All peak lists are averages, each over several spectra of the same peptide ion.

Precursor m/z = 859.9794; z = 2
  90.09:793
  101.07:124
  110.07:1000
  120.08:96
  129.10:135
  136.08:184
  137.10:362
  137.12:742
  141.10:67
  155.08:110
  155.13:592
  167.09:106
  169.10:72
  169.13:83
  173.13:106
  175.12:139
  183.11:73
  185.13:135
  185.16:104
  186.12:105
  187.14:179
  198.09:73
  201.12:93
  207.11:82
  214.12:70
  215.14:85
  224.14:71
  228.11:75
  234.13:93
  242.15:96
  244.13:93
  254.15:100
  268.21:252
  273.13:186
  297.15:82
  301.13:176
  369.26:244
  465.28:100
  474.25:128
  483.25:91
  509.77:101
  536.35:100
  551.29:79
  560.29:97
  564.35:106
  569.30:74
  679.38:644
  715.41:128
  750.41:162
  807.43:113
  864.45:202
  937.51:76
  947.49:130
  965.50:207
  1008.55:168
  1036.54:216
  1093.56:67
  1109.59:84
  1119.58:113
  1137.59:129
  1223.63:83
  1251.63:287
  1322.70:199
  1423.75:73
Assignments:
101.07 → imm Q
137.12 → y1-H2O
155.13 → y1
207.11 → b2-NH3
224.14 → b2
268.21 → y2
369.26 → y3
465.28 → b4
474.25 → b10-H2O^2+
483.25 → b10^2+
509.77 → b11-H2O^2+
536.35 → a5
560.29 → b12-H2O^2+
564.35 → b5
569.30 → b12^2+
679.38 → b6
750.41 → b7
807.43 → b8
864.45 → b9
937.51 → a10
947.49 → b10-H2O
965.50 → b10
1008.55 → a11
1036.54 → b11
1109.59 → a12
1119.58 → b12-H2O
1137.59 → b12
1223.63 → a13
1251.63 → b13
Peptide: GR[Label:13C(6)15N(4)]LQVDAGGTATNVTLK[Label:13C(6)15N(2)]
Reliability: 99%
Formula: C59[13C]12H125N17[15N]6O25
Matched intensity: 50%
Cleavages seen: 14 of 16
Source protein: Antigen 43 (flu, P39180)
Protein positions: 293-309
Species: Escherichia coli
Stretches of unproven order: G1-R2, L3-Q4

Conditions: The biological material was derived from Escherichia coli. MS2 fragmentation method: HCD.